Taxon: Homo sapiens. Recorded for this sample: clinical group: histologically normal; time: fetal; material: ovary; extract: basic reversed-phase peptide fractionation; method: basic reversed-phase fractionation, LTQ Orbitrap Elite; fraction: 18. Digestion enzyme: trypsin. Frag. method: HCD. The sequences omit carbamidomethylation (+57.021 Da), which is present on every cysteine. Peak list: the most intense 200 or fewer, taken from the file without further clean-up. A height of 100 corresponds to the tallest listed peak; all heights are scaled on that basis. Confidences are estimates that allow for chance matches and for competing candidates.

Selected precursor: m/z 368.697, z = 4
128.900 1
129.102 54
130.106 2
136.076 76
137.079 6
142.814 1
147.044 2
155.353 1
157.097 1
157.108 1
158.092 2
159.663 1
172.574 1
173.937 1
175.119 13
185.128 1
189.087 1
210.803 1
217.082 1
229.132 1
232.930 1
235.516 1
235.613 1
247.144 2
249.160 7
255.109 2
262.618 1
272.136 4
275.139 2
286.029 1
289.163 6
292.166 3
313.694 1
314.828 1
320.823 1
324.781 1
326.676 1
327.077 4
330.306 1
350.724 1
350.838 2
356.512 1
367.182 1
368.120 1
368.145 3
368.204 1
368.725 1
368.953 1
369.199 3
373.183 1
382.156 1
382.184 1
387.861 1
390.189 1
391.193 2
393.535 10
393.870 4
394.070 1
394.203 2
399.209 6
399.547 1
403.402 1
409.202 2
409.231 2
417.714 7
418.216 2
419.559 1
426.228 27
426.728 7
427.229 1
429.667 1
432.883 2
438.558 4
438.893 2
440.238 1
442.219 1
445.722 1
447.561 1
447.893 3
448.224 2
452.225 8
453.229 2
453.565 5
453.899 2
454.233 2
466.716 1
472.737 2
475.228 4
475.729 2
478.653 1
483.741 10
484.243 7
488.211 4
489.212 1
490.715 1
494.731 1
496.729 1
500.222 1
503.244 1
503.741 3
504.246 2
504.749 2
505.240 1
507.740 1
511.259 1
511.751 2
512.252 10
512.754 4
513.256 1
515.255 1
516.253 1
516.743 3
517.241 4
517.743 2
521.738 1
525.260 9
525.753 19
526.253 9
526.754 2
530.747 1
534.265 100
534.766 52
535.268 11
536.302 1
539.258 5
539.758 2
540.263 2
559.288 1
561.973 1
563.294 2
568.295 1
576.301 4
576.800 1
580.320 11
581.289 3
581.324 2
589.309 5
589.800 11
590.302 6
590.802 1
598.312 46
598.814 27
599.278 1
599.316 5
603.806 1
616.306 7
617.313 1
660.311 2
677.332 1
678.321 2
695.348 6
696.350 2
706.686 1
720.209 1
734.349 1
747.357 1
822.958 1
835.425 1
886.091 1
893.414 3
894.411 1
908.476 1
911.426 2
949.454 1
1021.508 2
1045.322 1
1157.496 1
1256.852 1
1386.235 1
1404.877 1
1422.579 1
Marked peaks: 175.119 y1; 289.163 y2; 452.225 y3; 580.320 y4; 695.348 y5; 426.228 y6 2+; 483.741 y7 2+; 534.265 y8 2+; 356.512 y8 3+; 598.312 y9 2+; 399.209 y9 3+; 453.565 y10 3+; 157.108 y1-H2O; 158.092 y1-NH3; 272.136 y2-NH3; 563.294 y4-NH3; 677.332 y5-H2O; 678.321 y5-NH3; 417.714 y6-NH3 2+; 949.454 y7-NH3; 475.228 y7-NH3 2+; 525.260 y8-H2O 2+; 525.753 y8-NH3 2+; 589.309 y9-H2O 2+; 589.800 y9-NH3 2+; 249.160 a2; 189.087 int TD-CO; 217.082 int TD; 292.166 int YK; 373.183 int TDR; 488.211 int TDRD; 515.255 int DRDK; 136.076 immonium Y; 137.079 immonium Y 13C; 399.547 y9 3+ 13C; 418.216 y6-NH3 2+ 13C; 426.728 y6 2+ 13C; 427.229 y6 2+ 13C2; 453.229 y3 13C; 453.899 y10 3+ 13C; 454.233 y10 3+ 13C2; 475.729 y7-NH3 2+ 13C; 484.243 y7 2+ 13C; 489.212 int TDRD 13C; 526.253 y8-NH3 2+ 13C; 526.754 y8-NH3 2+ 13C2; 534.766 y8 2+ 13C; 535.268 y8 2+ 13C2; 581.324 y4 13C; 590.302 y9-NH3 2+ 13C; 590.802 y9-NH3 2+ 13C2; 598.814 y9 2+ 13C; 599.316 y9 2+ 13C2; 696.350 y5 13C
Candidate sequences:
1. IYKTDRDKYNR (confidence 99%)
Modifications: none; Elemental formula: C64H102N20O20; Explained intensity: 69%; Protein match: Ubiquitin-conjugating enzyme E2 D3 (UBE2D3, P61077); Position in protein: 126-136; Protein's organism: Homo sapiens; Measured neutral mass: 1470.759 Da